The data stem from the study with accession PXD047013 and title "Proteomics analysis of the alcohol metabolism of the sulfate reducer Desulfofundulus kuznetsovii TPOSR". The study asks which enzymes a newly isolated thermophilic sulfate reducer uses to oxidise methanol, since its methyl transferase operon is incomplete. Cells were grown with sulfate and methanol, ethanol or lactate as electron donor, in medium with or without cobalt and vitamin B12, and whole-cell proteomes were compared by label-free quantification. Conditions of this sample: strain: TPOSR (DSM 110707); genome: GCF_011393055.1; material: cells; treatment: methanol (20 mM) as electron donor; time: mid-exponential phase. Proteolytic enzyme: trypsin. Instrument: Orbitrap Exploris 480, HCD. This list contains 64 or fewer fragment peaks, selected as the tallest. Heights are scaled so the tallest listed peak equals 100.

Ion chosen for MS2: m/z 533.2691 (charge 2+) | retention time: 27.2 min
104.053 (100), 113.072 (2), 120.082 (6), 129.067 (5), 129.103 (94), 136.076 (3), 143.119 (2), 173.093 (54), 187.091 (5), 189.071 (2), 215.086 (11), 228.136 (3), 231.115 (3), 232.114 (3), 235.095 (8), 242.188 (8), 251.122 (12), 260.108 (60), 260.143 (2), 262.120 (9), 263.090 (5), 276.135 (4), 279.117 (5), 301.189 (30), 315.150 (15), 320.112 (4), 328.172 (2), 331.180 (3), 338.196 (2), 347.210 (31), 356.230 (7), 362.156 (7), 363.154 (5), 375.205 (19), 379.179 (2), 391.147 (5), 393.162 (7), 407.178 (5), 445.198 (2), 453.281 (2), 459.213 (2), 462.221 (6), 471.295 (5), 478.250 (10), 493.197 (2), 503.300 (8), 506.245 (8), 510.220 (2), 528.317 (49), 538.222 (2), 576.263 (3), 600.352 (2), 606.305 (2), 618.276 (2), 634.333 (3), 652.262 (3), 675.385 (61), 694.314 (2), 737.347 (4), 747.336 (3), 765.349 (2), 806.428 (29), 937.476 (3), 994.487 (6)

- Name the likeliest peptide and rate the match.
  {"AGMMFGGIKPG": "confident"}

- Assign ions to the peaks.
  - 104.053: imm(M)
- 120.082: imm(F)
- 129.067: b2
- 173.093: y2
- 189.071: int(GM)
- 228.136: int(GGI)
- 232.114: a3
- 235.095: int(MM-CO)
- 242.188: int(IK)
- 251.122: int(MF-CO)
- 260.108: b3
- 262.120: int(FGG)
- 263.090: int(MM)
- 279.117: int(MF)
- 301.189: y3
- 320.112: int(GMM)
- 338.196: y7++
- 356.230: int(GGIK)
- 363.154: a4
- 375.205: int(FGGI)
- 391.147: b4
- 393.162: int(MFGG)
- 471.295: y5
- 510.220: a5
- 528.317: y6
- 538.222: b5
- 652.262: b7
- 675.385: y7
- 737.347: a8
- 747.336: b8-H2O
- 765.349: b8
- 806.428: y8
- 937.476: y9
- 994.487: y10

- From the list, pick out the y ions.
  y2, y3, y5, y6, y7, y8, y9 and y10.

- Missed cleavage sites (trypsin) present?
  None present.